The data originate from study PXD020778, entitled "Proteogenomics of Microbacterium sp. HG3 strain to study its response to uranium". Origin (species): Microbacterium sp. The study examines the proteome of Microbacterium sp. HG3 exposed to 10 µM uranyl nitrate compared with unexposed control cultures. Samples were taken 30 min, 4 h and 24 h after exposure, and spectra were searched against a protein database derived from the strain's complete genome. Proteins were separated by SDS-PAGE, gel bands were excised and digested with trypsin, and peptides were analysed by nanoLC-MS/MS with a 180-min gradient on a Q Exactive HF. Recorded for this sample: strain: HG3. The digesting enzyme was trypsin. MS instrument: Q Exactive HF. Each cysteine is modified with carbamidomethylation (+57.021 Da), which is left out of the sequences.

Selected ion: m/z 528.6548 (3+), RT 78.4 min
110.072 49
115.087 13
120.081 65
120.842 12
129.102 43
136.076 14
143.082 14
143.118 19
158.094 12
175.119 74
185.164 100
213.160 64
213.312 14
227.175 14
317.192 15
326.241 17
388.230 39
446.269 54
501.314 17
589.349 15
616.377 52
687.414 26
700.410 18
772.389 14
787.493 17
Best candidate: IVLLAGATSAAGLAVTR
Reliability: 0.90
PTMs: none; Formula: C70H126N20O21; Precursor mass error: +1.2 ppm; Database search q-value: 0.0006; Neutral mass: 1582.943 Da; Order not fixed by the main ion series: I1-V2, L4-A10, G12-L13, A14-T16
Annotation: [(185.164, "a2"), (175.119, "y1"), (213.160, "b2"), (446.269, "y4"), (616.377, "y6"), (687.414, "y7"), (326.241, "b3"), (227.175, "internal LL"), (143.082, "internal AA"), (115.087, "internal AA-CO"), (158.094, "y1-NH3")]